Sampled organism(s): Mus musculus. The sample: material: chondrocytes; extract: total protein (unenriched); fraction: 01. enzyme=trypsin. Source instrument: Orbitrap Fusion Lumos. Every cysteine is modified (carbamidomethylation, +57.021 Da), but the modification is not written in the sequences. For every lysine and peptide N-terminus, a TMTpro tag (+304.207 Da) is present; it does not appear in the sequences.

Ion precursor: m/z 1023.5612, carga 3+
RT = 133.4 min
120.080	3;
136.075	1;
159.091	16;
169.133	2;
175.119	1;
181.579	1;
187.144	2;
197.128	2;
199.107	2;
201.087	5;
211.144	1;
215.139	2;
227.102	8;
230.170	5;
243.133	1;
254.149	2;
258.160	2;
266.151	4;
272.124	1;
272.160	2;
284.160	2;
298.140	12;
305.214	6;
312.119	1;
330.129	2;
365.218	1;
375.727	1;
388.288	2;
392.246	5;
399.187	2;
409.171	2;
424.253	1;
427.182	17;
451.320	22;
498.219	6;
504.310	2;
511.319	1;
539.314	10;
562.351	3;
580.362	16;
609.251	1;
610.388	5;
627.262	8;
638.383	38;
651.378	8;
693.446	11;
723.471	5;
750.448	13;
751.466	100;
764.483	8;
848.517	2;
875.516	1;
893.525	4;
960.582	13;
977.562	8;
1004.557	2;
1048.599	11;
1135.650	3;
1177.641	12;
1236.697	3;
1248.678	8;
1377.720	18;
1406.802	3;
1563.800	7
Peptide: SFVIPEAEAEWVGLTLEEALEK (prob. 0.99)
Formula: C129[13C]14H224N26[15N]4O43; Calculated mass: 3067.6615 Da; Explained intensity: 86%; Protein: Large ribosomal subunit protein bL28m (Mrpl28, Q9D1B9); Position in protein: 193-214; Species: Mus musculus; Precursor neutral mass: 3067.662 Da
Assigned peaks: 120.080 is Imm-F, 159.091 is Imm-W, 187.144 is int LT-CO, 197.128 is int LT-H2O, 199.107 is int PE-CO, 201.087 is int EA, 211.144 is int IP, 215.139 is int LT, 227.102 is int PE, 243.133 is int LE, 254.149 is int GLT-H2O, 272.124 is int AEA, 272.160 is int GLT, 298.140 is int PEA, 305.214 is tag ion, 312.119 is int EAE-H2O, 330.129 is int EAE, 392.246 is b_1, 427.182 is int PEAE, 451.320 is y_1, 498.219 is int PEAEA, 511.319 is a_2, 539.314 is b_2, 562.351 is y_2-H2O, 580.362 is y_2, 610.388 is a_3, 627.262 is int PEAEAE, 638.383 is b_3, 693.446 is y_3, 723.471 is a_4, 751.466 is b_4, 764.483 is y_4, 848.517 is b_5, 875.516 is y_5-H2O, 893.525 is y_5, 977.562 is b_6, 1004.557 is y_6-H2O, 1048.599 is b_7, 1135.650 is y_7, 1177.641 is b_8, 1236.697 is y_8, 1248.678 is b_9, 1377.720 is b_10, 1406.802 is y_10, 1563.800 is b_11